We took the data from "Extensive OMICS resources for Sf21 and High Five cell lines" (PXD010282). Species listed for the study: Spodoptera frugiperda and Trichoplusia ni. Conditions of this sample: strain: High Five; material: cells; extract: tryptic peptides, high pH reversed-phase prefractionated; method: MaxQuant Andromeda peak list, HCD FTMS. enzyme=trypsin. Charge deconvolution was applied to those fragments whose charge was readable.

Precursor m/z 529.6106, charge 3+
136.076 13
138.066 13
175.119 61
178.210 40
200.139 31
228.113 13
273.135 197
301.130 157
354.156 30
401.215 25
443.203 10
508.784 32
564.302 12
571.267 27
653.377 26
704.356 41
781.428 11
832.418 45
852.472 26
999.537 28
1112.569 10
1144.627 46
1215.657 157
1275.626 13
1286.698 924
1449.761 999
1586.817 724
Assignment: HYAAQFAQLRPER
How sure: 99%
PTMs: none
Intensity explained: 94%
Backbone bonds with an ion: 7 of 12
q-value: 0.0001
Protein match: RalBP1-associated Eps domain-containing protein 1 (LOC113508968, A0A7E5X5G3)
Measured neutral mass: 1585.810 Da
Order not shown by the fragments: F6-R10, P11-E12
Peak annotations:
136.076: imm Y
175.119: y(1)
273.135: a(2)
301.130: b(2)
354.156: b(3)-H2O
401.215: y(3)
443.203: b(4)
508.784: y(8)²⁺
564.302: y(9)-NH3²⁺
571.267: b(5)
653.377: y(5)-NH3
781.428: y(6)-NH3
852.472: y(7)-NH3
999.537: y(8)-NH3
1144.627: y(9)
1215.657: y(10)
1286.698: y(11)
1449.761: y(12)
1586.817: precursor